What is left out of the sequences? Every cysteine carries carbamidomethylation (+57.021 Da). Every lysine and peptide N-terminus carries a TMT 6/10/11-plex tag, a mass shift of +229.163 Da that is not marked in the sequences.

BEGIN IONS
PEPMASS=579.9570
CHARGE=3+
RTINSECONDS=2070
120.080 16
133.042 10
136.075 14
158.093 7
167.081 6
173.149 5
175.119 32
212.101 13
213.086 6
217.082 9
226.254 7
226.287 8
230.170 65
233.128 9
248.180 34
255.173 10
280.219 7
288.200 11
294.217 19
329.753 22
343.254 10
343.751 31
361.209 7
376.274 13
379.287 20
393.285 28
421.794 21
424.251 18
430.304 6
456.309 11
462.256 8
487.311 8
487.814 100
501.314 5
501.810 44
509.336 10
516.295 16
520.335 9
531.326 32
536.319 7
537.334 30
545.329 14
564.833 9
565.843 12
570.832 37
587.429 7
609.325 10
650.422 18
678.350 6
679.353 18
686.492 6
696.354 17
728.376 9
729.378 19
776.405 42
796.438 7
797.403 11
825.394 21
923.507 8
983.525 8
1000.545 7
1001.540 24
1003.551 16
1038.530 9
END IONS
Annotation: Imm-F (120.080) | Imm-Y (136.075) | y_1-NH3 (158.093) | y_1 (175.119) | cleaved tag (230.170) | y_2 (288.200) | b_1 (361.209) | b_2 (462.256) | y_4 (516.295) | b_3 (609.325) | b_4-H2O (678.350) | y_5 (679.353) | b_4 (696.354) | y_6 (776.405) | a_5 (797.403) | b_5 (825.394)
Potential peptides:
- MTFSEHPYNNLR, 0.99
Modifications: only the fixed ones
Elemental formula: C74[13C]4H117N20[15N]O22S
Error: -0.9 ppm
Explained intensity: 28%
Residues whose order the peaks leave open: none

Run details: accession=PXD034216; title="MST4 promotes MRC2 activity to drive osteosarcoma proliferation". Species sampled: Homo sapiens. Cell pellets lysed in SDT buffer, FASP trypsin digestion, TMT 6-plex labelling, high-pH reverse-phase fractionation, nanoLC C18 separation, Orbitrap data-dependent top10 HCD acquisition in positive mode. The sample: strain: SaOS-2; material: osteosarcoma cells; tmt mix: MST4 overexpression and empty vector control, three replicates each. Digestion protease: trypsin. Which instrument and fragmentation? Orbitrap Fusion and HCD.